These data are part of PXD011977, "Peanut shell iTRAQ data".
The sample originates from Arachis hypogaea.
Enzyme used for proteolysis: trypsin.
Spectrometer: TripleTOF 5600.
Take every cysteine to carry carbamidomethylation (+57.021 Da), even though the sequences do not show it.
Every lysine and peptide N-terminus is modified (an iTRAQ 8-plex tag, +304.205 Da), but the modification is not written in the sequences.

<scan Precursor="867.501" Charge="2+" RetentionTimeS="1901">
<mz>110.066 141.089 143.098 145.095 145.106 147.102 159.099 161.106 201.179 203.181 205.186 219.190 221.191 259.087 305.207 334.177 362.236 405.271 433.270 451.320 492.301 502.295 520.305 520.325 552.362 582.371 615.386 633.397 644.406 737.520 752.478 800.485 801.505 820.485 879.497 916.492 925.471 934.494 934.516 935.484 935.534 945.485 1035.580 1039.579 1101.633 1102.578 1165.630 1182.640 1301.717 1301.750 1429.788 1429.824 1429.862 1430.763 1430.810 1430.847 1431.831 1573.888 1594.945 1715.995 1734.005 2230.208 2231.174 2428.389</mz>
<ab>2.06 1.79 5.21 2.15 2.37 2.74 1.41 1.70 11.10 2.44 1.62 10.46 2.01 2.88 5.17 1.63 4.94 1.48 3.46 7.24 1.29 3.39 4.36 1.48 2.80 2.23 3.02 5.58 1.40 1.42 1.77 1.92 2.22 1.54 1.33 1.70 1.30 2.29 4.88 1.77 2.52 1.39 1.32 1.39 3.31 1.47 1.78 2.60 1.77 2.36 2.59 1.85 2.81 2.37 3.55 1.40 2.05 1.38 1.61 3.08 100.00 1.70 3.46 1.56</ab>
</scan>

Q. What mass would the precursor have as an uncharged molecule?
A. Computed: 1732.987 Da. Method: (m/z − 1.00728) × 2.

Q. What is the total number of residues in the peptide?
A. 10 amino acid residues.

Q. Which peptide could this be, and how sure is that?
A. GASIWDTFTK
Certainty: near certain

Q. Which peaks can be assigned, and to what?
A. 362.236: b1; 405.271: a2; 433.270: b2; 451.320: y1; 492.301: a3; 502.295: b3-H2O; 520.305: b3; 552.362: y2; 615.386: b4-H2O; 633.397: b4; 800.485: y4; 916.492: b6-H2O; 934.494: b6; 1301.717: y8

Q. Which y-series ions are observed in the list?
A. y1, y2, y4 and y8.

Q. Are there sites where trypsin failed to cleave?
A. There are none.

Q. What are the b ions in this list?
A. b1, b2, b3, b4 and b6.